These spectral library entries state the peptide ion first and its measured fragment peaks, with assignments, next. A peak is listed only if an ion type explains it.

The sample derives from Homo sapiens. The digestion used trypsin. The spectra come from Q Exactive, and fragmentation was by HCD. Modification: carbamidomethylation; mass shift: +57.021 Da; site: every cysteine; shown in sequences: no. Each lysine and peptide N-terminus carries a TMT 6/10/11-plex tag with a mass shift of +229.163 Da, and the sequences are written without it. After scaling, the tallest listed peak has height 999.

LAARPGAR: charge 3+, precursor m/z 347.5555
158.092 121 y1-NH3
175.119 524 y1
200.619 98 y4²⁺
226.119 96 internal PGA
230.170 999 intact tag
286.151 45 y3-NH3
303.178 213 y3
315.260 135 a1
321.219 121 b4²⁺
343.254 393 b1
349.707 51 y7²⁺
383.204 132 y4-NH3
386.296 51 a2
398.256 48 b6²⁺
400.230 679 y4
414.291 383 b2
485.329 215 b3
539.305 49 y5-NH3
610.340 95 y6-NH3
624.403 105 b4-NH3
681.378 220 y7-NH3
Estimated confidence: 99%

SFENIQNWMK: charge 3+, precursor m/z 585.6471
120.081 57 Imm-F
159.092 329 Imm-W
230.170 387 intact tag
242.150 15 internal IQ
243.109 19 internal QN
289.207 21 a1
317.203 121 b1
376.276 677 y1
436.275 70 a2
446.262 16 b2-H2O
464.271 265 b2
507.317 567 y2
565.319 83 a3
593.313 422 b3
679.362 158 a4
689.346 21 b4-H2O
690.334 45 b4-NH3
693.396 165 y3
707.356 999 b4
790.416 50 y4-NH3
792.445 148 a5
807.439 164 y4
820.439 174 b5
918.470 37 y5-NH3
948.501 115 b6
1062.544 56 b7
Estimated confidence: 99%

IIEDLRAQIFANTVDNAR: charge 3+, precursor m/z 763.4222
120.081 119 Imm-F
158.092 88 y1-NH3
175.119 281 y1
186.087 33 internal AN
200.103 49 internal AQ
229.130 46 y2-NH3
230.170 401 intact tag
246.156 54 y2
315.260 164 a1
343.173 95 y3-NH3
343.254 266 b1
360.199 628 y3
456.338 111 b2
458.199 42 y4-NH3
475.226 66 y4
485.300 58 b6²⁺
512.306 54 b7-NH3²⁺
574.295 43 y5
584.849 71 b8²⁺
585.384 110 b3
641.391 60 b9²⁺
675.343 50 y6
700.408 883 b4
714.925 81 b10²⁺
750.444 94 b11²⁺
772.359 34 y7-NH3
786.421 52 y14-NH3²⁺
789.386 93 y7
794.932 999 y14²⁺
807.465 121 b12²⁺
813.492 53 b5
848.984 51 b13-H2O²⁺
852.447 43 y15²⁺
857.990 62 b13²⁺
860.423 149 y8
952.568 94 b6-NH3
965.037 137 b15²⁺
973.509 86 y17²⁺
1007.491 246 y9
1023.605 61 b7-NH3
1120.576 102 y10
1151.662 56 b8-NH3
1248.631 49 y11
1319.672 130 y12
Estimated confidence: 99%

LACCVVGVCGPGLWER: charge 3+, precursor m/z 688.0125
133.043 296 Imm-C(cam)
155.082 75 internal GP
157.097 91 internal VG
175.119 299 y1
218.060 75 internal CG
230.170 342 intact tag
268.165 87 internal PGL
304.162 86 y2
315.260 90 a1
343.255 298 b1
379.203 103 y6²⁺
414.292 367 b2
490.242 195 y3
546.326 112 a3
574.323 446 b3
603.330 47 y4
660.347 149 y5
706.359 384 a4
734.354 999 b4
740.373 37 y6-NH3
757.399 417 y6
797.395 108 y7-NH3
805.428 299 a5
814.422 539 y7
833.421 738 b5
904.497 37 a6
932.492 189 b6
974.452 603 y8
989.511 406 b7
1073.520 111 y9
1088.571 57 b8
1130.542 619 y10
1229.609 210 y11
Estimated confidence: 99%